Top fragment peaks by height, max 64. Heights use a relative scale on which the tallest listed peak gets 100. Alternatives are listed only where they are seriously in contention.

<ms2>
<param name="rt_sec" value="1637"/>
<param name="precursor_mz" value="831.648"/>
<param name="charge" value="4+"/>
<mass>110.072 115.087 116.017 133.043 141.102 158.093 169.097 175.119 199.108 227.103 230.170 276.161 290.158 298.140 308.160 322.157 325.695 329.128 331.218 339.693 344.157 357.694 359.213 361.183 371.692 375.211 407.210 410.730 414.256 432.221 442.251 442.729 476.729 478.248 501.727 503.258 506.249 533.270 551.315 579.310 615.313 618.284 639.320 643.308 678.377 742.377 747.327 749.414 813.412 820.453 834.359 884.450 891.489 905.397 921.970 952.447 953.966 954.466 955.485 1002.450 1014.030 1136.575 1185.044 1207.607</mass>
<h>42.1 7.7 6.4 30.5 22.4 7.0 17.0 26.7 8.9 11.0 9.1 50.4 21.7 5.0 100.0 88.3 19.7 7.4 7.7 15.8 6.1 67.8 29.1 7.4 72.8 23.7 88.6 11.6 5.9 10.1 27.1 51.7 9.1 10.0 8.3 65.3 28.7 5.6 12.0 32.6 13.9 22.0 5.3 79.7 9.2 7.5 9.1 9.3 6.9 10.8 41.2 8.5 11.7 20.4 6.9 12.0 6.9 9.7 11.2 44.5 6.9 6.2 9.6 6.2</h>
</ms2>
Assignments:
110.072: imm(H)
133.043: imm(C(cam))
141.102: int. AP-CO
158.093: y1-NH3
169.097: int. AP
175.119: y1
199.108: int. PE-CO
227.103: int. PE
230.170: tag ion
298.140: int. APE
322.157: b3^2
329.128: int. AC(+57.02)P
331.218: a1
344.157: y3-NH3
359.213: b1
361.183: y3
371.692: b4^2
407.210: b5^2
432.221: y4
442.251: b2-CH4SO
442.729: b6^2
478.248: b7^2
501.727: y10^2
503.258: y5
506.249: b2
579.310: b3-CH4SO
615.313: a3
618.284: y6
639.320: int. PEANAR
643.308: b3
678.377: b4-CH4SO
742.377: b4
747.327: y7
749.414: b5-CH4SO
813.412: b5
820.453: b6-CH4SO
834.359: y8
884.450: b6
891.489: b7-CH4SO
905.397: y9
953.966: b16^2
954.466: b16^2 13C
955.485: b7
1002.450: y10
1185.044: y23^2
Peptide candidates:
* (+229.16)-EM(+15.99)HVAAAPEANARPSEIAAC(+57.02)PASEDAAGER: 99%
Modified residues: a TMT 6/10/11-plex tag on the N-terminus, oxidation on M2 and carbamidomethylation on C20 | Bond coverage: 17 of 29 | Protein match: Transforming, acidic coiled-coil containing protein 2 (Tacc2, E9Q8T1) | Taxon: Mus musculus

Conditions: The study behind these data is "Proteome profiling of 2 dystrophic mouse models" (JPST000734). Taxon: Mus musculus. Conditions of this sample: strain: C57BL/6 background; material: tibialis anterior muscle; health: mixed: healthy and Duchenne muscular dystrophy models; multiplexed genotypes: wild type, mdx, mdx52 (3 mice each); fraction: IEF fraction 40. Protein digestion was performed with trypsin. Which instrument and fragmentation? Q Exactive and HCD.